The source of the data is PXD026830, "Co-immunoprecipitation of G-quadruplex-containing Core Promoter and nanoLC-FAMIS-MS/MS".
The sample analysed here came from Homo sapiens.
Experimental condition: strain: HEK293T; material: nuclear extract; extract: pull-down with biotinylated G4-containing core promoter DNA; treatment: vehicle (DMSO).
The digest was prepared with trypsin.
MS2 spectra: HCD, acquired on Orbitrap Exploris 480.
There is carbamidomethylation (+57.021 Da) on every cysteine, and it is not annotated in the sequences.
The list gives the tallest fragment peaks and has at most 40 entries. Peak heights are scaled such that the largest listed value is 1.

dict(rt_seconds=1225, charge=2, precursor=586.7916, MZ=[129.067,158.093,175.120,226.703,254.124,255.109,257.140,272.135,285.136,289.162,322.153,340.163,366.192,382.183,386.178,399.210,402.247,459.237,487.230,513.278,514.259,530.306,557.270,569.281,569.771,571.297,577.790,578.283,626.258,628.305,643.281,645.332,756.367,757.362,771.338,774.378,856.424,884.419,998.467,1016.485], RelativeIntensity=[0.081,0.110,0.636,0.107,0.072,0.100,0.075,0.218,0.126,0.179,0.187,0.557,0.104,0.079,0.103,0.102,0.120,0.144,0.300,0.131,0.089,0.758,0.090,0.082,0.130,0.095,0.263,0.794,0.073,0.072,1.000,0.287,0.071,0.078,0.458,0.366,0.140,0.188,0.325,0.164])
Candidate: AGNREDQINR
Assignment confidence: 99%
Molecular formula: C45H77N19O18; Calculated monoisotopic mass: 1171.5694 Da; Precursor mass error: -0.6 ppm; Backbone bonds with an ion: 7 of 9; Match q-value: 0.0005; Observed mass: 1171.569 Da; Peptide ends: one end was not made by the enzyme
Interpreted peaks: 175.12 y1, 289.16 y2, 402.25 y3, 530.31 y4, 645.33 y5, 774.38 y6, 129.07 b2, 399.21 b4, 643.28 b6, 771.34 b7, 386.18 b7(2+), 884.42 b8, 998.47 b9, 158.09 y1-NH3, 272.14 y2-NH3, 513.28 y4-NH3, 628.31 y5-NH3, 756.37 y6-H2O, 382.18 b4-NH3, 626.26 b6-NH3, 856.42 a8, 577.79 precursor-H2O(2+), 578.28 precursor-NH3(2+)